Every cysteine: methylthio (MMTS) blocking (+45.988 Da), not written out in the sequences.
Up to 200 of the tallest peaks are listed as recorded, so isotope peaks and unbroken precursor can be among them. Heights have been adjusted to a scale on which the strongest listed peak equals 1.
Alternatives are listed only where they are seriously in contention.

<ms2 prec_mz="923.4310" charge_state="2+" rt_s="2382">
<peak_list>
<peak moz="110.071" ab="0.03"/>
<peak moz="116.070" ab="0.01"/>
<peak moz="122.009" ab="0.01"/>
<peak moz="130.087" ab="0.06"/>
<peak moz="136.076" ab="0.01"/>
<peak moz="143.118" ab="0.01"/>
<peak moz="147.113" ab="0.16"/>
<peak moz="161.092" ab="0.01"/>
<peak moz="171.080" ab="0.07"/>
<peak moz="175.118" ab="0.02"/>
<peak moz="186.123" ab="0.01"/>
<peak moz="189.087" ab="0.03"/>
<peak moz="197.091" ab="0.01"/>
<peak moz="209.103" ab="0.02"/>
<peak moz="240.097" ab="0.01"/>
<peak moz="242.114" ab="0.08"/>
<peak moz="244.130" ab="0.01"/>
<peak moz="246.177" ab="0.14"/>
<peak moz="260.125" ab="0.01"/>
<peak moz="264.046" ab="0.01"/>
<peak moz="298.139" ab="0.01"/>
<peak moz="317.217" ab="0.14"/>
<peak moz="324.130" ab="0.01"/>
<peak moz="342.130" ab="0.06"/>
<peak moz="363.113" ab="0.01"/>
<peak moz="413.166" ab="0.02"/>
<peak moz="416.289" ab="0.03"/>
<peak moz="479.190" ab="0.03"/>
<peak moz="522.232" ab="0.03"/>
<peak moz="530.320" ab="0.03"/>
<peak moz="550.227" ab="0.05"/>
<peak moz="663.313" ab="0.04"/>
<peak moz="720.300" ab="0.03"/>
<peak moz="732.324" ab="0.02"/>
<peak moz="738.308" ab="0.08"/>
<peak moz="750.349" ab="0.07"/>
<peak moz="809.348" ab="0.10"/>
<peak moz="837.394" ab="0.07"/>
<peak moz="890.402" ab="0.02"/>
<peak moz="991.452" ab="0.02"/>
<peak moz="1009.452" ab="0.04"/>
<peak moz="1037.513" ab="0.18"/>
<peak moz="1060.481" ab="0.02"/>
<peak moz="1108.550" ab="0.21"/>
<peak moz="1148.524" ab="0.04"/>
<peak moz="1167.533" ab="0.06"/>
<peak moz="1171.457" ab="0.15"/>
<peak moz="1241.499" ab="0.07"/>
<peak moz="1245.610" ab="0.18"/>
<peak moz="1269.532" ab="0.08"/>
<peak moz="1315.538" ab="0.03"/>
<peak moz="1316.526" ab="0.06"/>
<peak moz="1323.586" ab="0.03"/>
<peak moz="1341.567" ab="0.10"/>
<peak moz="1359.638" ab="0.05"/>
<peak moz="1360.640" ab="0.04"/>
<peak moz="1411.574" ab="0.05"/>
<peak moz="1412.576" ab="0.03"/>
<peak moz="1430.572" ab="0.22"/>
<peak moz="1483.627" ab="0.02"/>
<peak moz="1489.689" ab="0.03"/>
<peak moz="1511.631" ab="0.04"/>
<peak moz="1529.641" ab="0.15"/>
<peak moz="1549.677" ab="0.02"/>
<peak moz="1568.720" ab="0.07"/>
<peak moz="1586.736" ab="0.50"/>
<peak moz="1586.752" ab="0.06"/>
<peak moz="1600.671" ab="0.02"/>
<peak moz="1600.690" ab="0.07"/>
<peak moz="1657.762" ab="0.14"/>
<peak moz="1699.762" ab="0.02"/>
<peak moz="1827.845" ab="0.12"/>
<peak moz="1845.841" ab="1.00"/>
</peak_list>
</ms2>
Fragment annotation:
147.11	y1
246.18	y2
317.22	y3
416.29	y4
530.32	y5
750.35	y7
837.39	y8
1037.51	y10
1108.55	y11
1245.61	y12
1489.69	y14
1586.74	y15
1657.76	y16
189.09	b2
260.13	b3
738.31	b7
809.35	b8
1009.45	b10
1167.53	b12
1316.53	b13
1430.57	b14
1529.64	b15
1600.67	b16
1699.76	b17
130.09	y1-17
1568.72	y15-18
171.08	b2-18
242.11	b3-18
720.30	b7-18
991.45	b10-18
1511.63	b15-18
161.09	a2
1845.84	precursor
209.10	int. HA
264.05	int. CN
298.14	int. APE
324.13	int. N[+0.9840]HA
342.13	int. PEN[+0.9840]
363.11	int. CNV
413.17	int. APEN[+0.9840]
479.19	int. PEN[+0.9840]H
550.23	int. PEN[+0.9840]HA
663.31	int. PEN[+0.9840]HAL
110.07	H immonium
Proposed sequence: STAPEN[+0.9840]HALSSACNVAVK
Assignment confidence: 85%
Formula: C75H124N22O28S2

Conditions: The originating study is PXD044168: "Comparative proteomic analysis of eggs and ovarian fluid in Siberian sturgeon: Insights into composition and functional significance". This one is from Acipenser baerii. enzyme=trypsin. The data come from Orbitrap Exploris 480.